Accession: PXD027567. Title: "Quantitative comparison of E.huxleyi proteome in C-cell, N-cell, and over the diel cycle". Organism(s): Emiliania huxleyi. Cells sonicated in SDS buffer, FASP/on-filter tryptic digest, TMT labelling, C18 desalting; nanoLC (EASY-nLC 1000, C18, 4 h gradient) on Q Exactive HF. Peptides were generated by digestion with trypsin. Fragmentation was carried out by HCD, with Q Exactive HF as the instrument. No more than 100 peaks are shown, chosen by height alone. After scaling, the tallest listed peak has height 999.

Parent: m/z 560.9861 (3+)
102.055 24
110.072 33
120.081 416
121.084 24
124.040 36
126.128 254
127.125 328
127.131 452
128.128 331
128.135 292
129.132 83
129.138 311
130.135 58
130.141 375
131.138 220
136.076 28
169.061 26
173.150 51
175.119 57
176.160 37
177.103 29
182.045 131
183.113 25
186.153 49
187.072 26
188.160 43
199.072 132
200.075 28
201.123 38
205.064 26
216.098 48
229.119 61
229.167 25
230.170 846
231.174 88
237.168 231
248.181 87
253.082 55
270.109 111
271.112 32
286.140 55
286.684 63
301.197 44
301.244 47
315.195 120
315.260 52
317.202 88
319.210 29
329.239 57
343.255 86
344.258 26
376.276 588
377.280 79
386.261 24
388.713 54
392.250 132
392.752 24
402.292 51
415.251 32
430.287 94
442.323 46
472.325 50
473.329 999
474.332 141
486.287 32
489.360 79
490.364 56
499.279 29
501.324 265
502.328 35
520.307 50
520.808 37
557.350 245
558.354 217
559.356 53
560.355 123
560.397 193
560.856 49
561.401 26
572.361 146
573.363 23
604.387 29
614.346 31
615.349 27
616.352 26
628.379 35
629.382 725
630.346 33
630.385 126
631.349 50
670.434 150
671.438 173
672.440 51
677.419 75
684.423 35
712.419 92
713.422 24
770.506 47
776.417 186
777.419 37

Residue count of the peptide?
The peptide has 12 residues.

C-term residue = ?
K, that is, lysine.

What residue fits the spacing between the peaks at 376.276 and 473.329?
The interval measures 97.053 and matches proline (P), residue mass 97.053.

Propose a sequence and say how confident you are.
(tmt)-SIAAGM(ox)VEGFPK(tmt) [0.99]

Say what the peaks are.
102.055 → E immonium
120.081 → F immonium
121.084 → F immonium 13C
126.128 → tag reporter
127.125 → tag reporter
127.131 → tag reporter
128.128 → tag reporter
128.135 → tag reporter
129.132 → tag reporter
129.138 → tag reporter
130.135 → tag reporter
130.141 → tag reporter
131.138 → tag reporter
169.061 → internal EG-H2O
187.072 → internal EG
201.123 → internal VE-CO
205.064 → internal GM(ox)
229.119 → internal VE
230.170 → whole tag
231.174 → whole tag 13C
237.168 → y2++
286.140 → internal VEG
317.202 → b1
376.276 → y1
377.280 → y1 13C
402.292 → a2
430.287 → b2
473.329 → y2
474.332 → y2 13C
501.324 → b3
502.328 → b3 13C
572.361 → b4
573.363 → b4 13C
629.382 → b5
630.385 → b5 13C
677.419 → y4
712.419 → b6-CH4SO
713.422 → b6-CH4SO 13C
776.417 → b6
777.419 → b6 13C

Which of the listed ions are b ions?
b1, b2, b3, b4, b5 and b6.

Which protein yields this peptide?
ABC transporter domain-containing protein (EMIHUDRAFT_437166, R1DEZ0), residues 449 to 460; it is shared, with other genes numbering 1.